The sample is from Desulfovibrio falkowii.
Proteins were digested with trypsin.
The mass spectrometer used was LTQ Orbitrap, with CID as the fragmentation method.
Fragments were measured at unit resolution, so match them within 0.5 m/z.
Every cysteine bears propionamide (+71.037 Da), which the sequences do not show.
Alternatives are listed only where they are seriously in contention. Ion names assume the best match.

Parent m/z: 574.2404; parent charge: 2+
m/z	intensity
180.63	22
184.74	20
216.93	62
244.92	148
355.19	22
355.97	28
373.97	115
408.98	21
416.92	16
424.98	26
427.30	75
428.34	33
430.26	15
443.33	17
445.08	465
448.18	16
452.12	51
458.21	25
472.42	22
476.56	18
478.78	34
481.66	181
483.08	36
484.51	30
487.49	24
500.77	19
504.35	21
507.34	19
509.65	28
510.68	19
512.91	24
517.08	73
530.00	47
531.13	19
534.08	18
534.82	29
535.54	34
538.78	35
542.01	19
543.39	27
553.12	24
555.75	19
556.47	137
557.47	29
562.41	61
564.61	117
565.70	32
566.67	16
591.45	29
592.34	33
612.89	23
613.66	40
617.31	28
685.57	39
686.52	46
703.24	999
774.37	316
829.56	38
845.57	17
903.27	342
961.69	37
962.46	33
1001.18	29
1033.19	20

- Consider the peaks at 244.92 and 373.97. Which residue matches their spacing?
  The gap is 129.05, which matches glutamate (E), residue mass 129.04.

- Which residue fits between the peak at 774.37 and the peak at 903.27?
  Gap 128.90: glutamate (E), residue mass 129.04.

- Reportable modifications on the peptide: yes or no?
  No, nothing to report.

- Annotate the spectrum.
  a2 = 216.93 | b2 = 244.92 | b3-18 = 355.97 | b3 = 373.97 | b4 = 445.08 | y4 = 448.18 | y7 = 703.24 | y8 = 774.37 | y9 = 903.27 | b10 = 1001.18

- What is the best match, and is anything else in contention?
  DEEAPASEGDK - secure